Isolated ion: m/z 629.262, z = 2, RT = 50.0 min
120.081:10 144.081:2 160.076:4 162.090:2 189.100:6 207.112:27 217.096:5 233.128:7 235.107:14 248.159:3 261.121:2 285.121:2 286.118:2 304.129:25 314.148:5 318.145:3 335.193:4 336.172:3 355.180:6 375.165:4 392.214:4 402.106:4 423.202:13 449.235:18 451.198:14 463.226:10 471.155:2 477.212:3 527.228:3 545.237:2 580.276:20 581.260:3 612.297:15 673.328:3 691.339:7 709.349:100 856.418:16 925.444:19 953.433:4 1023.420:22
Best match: SFS(ph)FPYGGSTK
Conf.: 99%
Mods: phosphorylation on S3 | Chemical formula: C55H77N12O20P | Monoisotopic mass: 1256.5115 Da | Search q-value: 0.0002 | Neutral mass: 1256.509 Da | Order not fixed by the main ion series: S1-F2, T10-K11
Annotated peaks: 248.16 (y2), 335.19 (y3), 392.21 (y4), 449.24 (y5), 612.30 (y6), 709.35 (y7), 355.18 (y7²⁺), 856.42 (y8), 1023.42 (y9), 235.11 (b2), 402.11 (b3), 691.34 (y7-H2O), 925.44 (y9-H3PO4), 463.23 (y9-H3PO4²⁺), 217.10 (b2-H2O), 304.13 (b3-H3PO4), 451.20 (b4-H3PO4), 207.11 (a2), 580.28 (precursor-H3PO4²⁺), 318.15 (int PYG), 375.17 (int PYGG), 120.08 (imm(F))

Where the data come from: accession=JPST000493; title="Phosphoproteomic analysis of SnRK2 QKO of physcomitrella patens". The study looks for phosphoproteins that act downstream of SnRK2 protein kinases in abscisic acid (ABA) signalling in the moss Physcomitrella patens. Phosphoproteomes of a SnRK2 quadruple knockout mutant were measured by label-free LC-MS/MS, presumably alongside wild type. Conditions of this sample: organism: Physcomitrella patens. Digestion: trypsin. The experiment used TripleTOF 5600 as its mass spectrometer.